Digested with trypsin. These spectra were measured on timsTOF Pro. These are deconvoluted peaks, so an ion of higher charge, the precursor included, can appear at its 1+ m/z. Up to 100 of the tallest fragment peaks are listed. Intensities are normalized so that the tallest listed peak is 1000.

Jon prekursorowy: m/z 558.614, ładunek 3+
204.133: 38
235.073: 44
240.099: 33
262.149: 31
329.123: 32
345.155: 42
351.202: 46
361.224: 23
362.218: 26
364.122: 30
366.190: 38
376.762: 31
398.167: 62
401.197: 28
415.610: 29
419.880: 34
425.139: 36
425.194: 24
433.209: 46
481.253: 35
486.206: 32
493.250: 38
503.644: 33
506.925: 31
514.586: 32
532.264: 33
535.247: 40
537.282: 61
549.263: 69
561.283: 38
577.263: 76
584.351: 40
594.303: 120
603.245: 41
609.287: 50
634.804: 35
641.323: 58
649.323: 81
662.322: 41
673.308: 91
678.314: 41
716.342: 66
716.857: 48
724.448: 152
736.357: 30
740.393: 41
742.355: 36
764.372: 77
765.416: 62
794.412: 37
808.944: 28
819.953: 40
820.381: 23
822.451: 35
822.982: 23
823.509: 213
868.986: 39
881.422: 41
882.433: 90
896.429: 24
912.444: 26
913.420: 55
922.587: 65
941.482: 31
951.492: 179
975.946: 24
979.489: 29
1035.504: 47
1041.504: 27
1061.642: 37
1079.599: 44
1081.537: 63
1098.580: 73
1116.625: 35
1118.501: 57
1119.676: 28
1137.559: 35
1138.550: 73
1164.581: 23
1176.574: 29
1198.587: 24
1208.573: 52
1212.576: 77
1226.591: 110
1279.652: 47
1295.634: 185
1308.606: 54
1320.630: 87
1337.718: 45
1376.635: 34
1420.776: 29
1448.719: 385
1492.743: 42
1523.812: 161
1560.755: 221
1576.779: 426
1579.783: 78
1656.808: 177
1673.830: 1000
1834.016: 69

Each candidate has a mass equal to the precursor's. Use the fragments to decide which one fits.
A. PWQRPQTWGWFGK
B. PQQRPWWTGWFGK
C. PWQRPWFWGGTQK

Answer: B, PQQRPWWTGWFGK. Matched fragment ions of the b and y series: 9 for A, 11 for B and 2 for C.

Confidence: secure, 99%
Annotated peaks:
precursor: 1673.83
y(12): 1576.78
y(11): 1448.72
a(7): 951.49
y(5): 594.30
b(12)++: 764.37
y(4): 537.28
y(3): 351.20
int(WTG): 345.16
b(10)++: 662.32
y(7): 881.42
b(4)-NH3: 493.25
y(2): 204.13
b(9): 1137.56
b(8)-NH3++: 532.26
b(7): 979.49